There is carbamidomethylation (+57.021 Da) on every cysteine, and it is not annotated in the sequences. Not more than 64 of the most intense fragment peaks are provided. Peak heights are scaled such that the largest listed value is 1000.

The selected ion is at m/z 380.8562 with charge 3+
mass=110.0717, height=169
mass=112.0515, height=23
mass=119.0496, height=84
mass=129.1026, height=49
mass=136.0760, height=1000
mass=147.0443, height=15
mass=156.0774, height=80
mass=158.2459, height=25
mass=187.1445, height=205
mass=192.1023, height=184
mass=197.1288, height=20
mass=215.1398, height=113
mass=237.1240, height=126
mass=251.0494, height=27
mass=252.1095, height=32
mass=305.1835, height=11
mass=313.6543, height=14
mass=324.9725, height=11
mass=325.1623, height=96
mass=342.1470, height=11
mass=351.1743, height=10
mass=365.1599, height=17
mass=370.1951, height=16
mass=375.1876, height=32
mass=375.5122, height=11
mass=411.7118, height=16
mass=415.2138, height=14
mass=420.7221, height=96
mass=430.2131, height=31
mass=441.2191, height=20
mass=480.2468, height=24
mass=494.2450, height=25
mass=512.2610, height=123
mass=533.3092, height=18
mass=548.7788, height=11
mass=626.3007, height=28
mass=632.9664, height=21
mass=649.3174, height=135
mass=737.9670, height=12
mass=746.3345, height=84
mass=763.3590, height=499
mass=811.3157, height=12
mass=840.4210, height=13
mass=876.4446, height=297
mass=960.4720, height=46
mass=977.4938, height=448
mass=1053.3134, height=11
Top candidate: YTINHAREH
Probability: 99%
Next best: none
Modified residues: none
Elemental formula: C49H73N17O15
Theoretical neutral mass: 1139.5472 Da
Precursor error: -0.4 ppm
Bond coverage: 7 of 8
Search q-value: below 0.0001
Order not shown by the fragments: R7-E8
Annotated peaks:
ion	m/z
y1	156.08
y3	441.22
y4	512.26
y5	649.32
y5++	325.16
y6	763.36
y7	876.44
y8	977.49
y4-H2O	494.25
y6-NH3	746.33
y7-NH3++	430.21
y8-NH3	960.47
y8-H2O++	480.25
a2	237.12
internal TI-CO	187.14
internal TI-H2O	197.13
internal TI	215.14
internal NH	252.11
immonium H	110.07
immonium Y	136.08

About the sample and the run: The sample analysed here came from Escherichia coli. Conditions of this sample: strain: chi1488 (minicell-producing); material: minicells (cell poles); extract: anti-GFP pull-down of MS2-GFP-bound RNA, on-bead tryptic digest. Protease for the digest: trypsin. Data were collected on Q Exactive Plus. Charge deconvolution was applied to those fragments whose charge was readable.